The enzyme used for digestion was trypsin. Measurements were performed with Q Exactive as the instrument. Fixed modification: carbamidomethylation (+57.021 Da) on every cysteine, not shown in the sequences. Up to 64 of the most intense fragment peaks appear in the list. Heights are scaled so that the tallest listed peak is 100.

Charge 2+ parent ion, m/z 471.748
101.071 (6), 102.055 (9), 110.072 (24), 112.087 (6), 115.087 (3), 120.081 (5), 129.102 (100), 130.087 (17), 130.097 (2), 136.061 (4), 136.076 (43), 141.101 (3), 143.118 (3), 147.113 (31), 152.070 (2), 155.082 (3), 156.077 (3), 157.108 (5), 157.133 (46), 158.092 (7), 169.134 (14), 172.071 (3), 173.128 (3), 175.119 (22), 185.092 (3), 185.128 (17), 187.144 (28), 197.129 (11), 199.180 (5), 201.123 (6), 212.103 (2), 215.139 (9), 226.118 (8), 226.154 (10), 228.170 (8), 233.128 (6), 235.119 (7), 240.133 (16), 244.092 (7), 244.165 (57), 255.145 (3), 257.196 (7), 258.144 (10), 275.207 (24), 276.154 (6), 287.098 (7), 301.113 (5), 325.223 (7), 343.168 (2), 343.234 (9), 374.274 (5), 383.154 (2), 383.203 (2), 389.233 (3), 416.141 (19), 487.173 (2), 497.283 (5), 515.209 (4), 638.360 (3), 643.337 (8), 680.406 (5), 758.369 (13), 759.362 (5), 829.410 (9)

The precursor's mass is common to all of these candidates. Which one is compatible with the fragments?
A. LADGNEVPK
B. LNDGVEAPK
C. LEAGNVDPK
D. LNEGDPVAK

Select A (LADGNEVPK).

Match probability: 99%
Fragment matches: 102.06 imm E; 129.10 y1-H2O; 130.09 y1-NH3; 147.11 y1; 157.13 a2; 185.13 b2; 226.15 y2-H2O; 244.09 internal-ADG; 244.17 y2; 287.10 internal-DGN; 301.11 internal-GNE; 325.22 y3-H2O; 343.23 y3; 416.14 internal-DGNE; 643.34 y6; 758.37 y7; 829.41 y8